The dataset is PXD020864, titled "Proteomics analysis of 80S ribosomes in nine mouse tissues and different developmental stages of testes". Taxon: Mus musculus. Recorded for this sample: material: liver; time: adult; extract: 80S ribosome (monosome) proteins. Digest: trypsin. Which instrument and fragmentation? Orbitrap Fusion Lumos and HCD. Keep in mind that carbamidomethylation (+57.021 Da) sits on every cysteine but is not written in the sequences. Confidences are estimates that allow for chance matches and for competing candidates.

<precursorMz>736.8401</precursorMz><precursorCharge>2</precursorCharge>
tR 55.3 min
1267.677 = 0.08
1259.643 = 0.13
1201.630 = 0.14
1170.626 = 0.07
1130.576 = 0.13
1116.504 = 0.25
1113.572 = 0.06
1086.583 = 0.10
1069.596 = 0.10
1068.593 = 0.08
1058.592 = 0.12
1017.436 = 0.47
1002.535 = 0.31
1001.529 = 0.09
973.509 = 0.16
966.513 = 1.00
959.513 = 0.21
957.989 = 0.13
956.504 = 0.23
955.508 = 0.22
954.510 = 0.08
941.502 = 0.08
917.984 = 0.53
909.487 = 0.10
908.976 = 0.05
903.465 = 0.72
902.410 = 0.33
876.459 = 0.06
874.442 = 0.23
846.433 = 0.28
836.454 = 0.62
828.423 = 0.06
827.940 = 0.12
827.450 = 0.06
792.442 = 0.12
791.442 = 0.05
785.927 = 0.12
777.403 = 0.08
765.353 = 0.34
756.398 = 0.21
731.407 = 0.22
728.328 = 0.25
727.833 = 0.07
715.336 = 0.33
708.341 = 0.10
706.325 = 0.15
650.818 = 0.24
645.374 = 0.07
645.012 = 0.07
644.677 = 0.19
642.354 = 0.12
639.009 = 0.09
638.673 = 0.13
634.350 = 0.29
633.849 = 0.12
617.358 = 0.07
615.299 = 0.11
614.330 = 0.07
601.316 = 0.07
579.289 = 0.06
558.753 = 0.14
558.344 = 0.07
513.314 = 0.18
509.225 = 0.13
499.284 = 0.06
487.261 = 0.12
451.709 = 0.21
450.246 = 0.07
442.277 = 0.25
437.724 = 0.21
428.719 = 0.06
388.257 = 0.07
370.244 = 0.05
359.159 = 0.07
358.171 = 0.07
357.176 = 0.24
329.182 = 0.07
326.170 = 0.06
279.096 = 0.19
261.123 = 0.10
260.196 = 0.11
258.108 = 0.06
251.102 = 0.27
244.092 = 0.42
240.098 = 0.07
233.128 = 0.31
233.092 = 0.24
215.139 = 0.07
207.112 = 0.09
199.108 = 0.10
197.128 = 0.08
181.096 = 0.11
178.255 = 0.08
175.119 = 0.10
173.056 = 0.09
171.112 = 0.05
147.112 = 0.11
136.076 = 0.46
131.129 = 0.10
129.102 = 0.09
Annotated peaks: y9 (1017.436), b2 (244.092), b7 (765.353), y8 (902.410), precursor-NH3²⁺ (728.328), y10 (1116.504), y12²⁺ (650.818), b3 (357.176), y8²⁺ (451.709), y10²⁺ (558.753), y9²⁺ (509.225), y11²⁺ (615.299), y1 (175.119), b1 (173.056), precursor-H2O²⁺ (727.833), y4 (450.246), a3 (329.182), y5 (579.289)
Best match: [+43.0058]-EALVDHGEEFAGR
Confidence: highly likely
Elemental formula: C62H93N19O23; Precursor mass error: -2.4 ppm; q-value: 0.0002; Neutral mass: 1471.666 Da